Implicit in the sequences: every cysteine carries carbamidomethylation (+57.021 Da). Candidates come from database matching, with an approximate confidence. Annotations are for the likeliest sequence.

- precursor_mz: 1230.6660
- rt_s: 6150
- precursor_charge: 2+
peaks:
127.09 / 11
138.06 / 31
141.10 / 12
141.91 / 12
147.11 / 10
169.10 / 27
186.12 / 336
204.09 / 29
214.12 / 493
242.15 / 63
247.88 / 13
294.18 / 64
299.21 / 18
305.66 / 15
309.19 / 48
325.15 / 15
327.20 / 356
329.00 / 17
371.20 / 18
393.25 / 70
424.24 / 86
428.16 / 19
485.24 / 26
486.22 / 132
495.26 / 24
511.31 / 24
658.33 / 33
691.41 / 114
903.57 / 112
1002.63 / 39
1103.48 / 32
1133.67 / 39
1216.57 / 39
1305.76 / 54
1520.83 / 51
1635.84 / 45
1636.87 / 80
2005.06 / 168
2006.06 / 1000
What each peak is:
147.11 → y1+
294.18 → y2+
393.25 → y3+
691.41 → y6+
903.57 → y8+
1002.63 → y9+
1133.67 → y10+
1305.76 → y12+
1520.83 → y14+
2006.06 → y19+
214.12 → b2+
327.20 → b3+
309.19 → b3-H2O+
186.12 → a2+
299.21 → a3+
242.15 → internal LQ
486.22 → internal PSSVD
Interpretation: NVLQPSSVDSQTAMVLVNAIVFK
Certainty: 99%
Modified residues: none; Molecular formula: C109H182N28O34S; Theoretical neutral mass: 2459.3094 Da; Error: +3.3 ppm; Bond coverage: 12 of 22; Protein: Ovalbumin (SERPINB14, P01012); Residues: 160-182; Protein's organism: Gallus gallus; Precursor neutral mass: 2459.317 Da

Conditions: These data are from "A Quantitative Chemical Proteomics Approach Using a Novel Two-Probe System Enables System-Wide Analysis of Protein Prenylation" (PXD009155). Species listed for the study: Homo sapiens and Mus musculus. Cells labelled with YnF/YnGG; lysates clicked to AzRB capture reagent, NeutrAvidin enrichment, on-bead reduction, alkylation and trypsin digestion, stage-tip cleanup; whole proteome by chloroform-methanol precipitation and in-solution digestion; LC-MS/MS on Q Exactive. Protease for the digest: trypsin. Mass spectrometer used: Q Exactive.